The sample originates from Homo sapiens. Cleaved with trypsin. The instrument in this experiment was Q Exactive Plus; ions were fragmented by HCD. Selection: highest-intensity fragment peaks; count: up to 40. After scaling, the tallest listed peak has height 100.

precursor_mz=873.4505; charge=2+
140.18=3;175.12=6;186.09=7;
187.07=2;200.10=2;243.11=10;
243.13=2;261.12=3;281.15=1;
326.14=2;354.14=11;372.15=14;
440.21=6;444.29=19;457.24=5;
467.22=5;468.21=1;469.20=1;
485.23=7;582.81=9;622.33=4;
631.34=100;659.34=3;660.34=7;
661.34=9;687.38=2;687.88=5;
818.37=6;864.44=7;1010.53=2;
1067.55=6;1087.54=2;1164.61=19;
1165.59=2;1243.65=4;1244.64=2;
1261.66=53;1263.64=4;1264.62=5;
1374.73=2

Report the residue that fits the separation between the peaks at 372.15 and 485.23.
Measured gap 113.08 versus residue mass 113.08: a match to leucine or isoleucine (L/I).

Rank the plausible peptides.
EGGQLPPGHSVQDGVLR [99%]

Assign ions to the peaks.
y12++ at 631.34 | y12 at 1261.66 | y4 at 444.29 | y11 at 1164.61 | b4 at 372.15 | b4-H2O at 354.14 | GGQ internal at 243.11 | y11++ at 582.81 | precursor-H2O++ at 864.44 | b5 at 485.23 | GQ internal at 186.09 | y10 at 1067.55 | y1 at 175.12 | a5 at 457.24 | y13++ at 687.88 | b5-H2O at 467.22 | y12-H2O at 1243.65 | y12-H2O++ at 622.33 | y6 at 687.38 | b2 at 187.07 | y9 at 1010.53 | y12-NH3 at 1244.64 | b5-NH3 at 468.21

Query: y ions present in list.
y1, y4, y6, y9, y10, y11, y12 and y13.

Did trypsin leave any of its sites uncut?
Missed sites: 0.

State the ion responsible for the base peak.
That's y12++ at m/z 631.34, in other words the last 12 residues (PPGHSVQDGVLR), charge 2+.

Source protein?
Basement membrane-specific heparan sulfate proteoglycan core protein (HSPG2, P98160), residues 3436 to 3452.